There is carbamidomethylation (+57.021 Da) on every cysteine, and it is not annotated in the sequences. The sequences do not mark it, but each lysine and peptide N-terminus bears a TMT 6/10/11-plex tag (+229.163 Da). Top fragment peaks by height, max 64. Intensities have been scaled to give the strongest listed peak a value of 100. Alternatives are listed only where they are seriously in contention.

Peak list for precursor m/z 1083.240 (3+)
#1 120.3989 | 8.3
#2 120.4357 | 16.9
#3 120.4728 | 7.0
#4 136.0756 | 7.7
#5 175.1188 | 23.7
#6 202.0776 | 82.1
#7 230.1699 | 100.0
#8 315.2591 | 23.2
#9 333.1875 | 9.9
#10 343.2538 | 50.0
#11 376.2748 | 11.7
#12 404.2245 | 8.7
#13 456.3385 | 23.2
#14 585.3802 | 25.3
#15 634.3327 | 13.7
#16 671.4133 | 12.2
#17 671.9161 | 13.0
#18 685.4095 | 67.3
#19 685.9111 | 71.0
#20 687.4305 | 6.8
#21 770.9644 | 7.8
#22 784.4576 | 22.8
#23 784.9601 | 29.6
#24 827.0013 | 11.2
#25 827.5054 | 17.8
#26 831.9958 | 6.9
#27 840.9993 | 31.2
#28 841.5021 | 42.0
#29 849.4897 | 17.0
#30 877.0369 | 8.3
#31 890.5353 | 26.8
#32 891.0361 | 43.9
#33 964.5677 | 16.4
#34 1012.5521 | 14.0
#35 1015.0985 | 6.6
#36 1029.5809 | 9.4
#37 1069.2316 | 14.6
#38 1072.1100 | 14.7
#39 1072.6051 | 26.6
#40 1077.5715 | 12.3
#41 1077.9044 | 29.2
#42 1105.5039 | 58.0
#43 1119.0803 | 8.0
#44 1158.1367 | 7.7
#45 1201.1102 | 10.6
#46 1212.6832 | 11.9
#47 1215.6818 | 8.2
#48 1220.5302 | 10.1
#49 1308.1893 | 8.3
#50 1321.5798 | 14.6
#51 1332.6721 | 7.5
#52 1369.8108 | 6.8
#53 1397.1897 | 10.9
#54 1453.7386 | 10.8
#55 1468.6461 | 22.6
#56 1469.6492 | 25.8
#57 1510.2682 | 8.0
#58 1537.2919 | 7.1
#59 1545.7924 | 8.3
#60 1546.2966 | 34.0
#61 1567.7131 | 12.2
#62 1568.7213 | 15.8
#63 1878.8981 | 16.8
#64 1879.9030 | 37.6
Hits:
1) LIETYYKPTLVFTDGNNGEMVASAR, 99%
Mods: only the fixed ones
Theoretical neutral mass: 3246.7000 Da
Matched intensity: 69%
Backbone bonds with an ion: 16 of 24
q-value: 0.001
Neutral mass: 3246.698 Da
Residues the ladder does not order: T4-Y5, P8-T9, G15-E19, M20-V21, S23-A24
Peak annotations:
- 136.0756: Imm-Y
- 175.1188: y1
- 230.1699: cleaved tag
- 315.2591: a1
- 333.1875: y3
- 343.2538: b1
- 404.2245: y4
- 456.3385: b2
- 585.3802: b3
- 634.3327: y6
- 685.4095: b7^2
- 685.9111: b7^2+i
- 784.4576: b9^2
- 784.9601: b9^2+i
- 831.9958: b10-H2O^2
- 840.9993: b10^2
- 841.5021: b10^2+i
- 849.4897: b5
- 890.5353: b11^2
- 891.0361: b11^2+i
- 1012.5521: b6
- 1072.1100: b14^2
- 1072.6051: b14^2+i
- 1077.5715: parent-NH3^3
- 1077.9044: parent-NH3^3+i
- 1105.5039: y11
- 1220.5302: y12
- 1321.5798: y13
- 1369.8108: b7
- 1468.6461: y14
- 1469.6492: y14+i
- 1537.2919: b24^2
- 1567.7131: y15
- 1568.7213: y15+i
- 1878.8981: y18

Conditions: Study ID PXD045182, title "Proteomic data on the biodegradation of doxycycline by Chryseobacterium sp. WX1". In terms of species, the sample is from Chryseobacterium sp. P567. Sample details: strain: WX1; material: cells; time: 24 h; medium: doxycycline degradation medium. Proteolysis was carried out with trypsin. Instrument = Orbitrap Exploris 480; fragmentation = HCD.